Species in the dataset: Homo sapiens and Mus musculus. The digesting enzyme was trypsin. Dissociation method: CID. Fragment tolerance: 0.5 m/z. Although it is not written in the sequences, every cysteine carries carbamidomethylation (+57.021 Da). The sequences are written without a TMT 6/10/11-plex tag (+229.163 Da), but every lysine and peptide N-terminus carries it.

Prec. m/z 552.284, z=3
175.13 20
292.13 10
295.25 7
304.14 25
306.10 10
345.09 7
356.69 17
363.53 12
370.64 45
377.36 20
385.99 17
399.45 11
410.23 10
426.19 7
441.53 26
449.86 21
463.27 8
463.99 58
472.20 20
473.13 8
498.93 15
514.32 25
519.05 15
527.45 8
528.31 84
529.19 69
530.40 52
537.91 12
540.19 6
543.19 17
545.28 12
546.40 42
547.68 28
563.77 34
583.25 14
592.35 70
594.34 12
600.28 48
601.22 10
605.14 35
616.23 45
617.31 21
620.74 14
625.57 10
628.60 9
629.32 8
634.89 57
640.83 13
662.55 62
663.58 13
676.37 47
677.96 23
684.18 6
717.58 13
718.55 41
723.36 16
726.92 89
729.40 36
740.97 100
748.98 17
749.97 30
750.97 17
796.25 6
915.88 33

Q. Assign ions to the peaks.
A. 175.13 y1, 304.14 y2, 306.10 b4 2+, 370.64 b5 2+, 399.45 b6 2+, 426.19 b2-NH3, 463.99 b7 2+, 472.20 y4, 473.13 y4 13C, 528.31 b8 2+, 540.19 b3, 546.40 parent-H2O 3+, 563.77 b9 2+, 592.35 b10 2+, 594.34 b4-NH3, 600.28 y6, 601.22 y6 13C, 640.83 b11 2+, 676.37 b12 2+, 723.36 b5-NH3, 729.40 y7, 740.97 b13 2+

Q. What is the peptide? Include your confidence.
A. RGPAEGEEAGPAER
Reliability: 0.99
Competing matches: none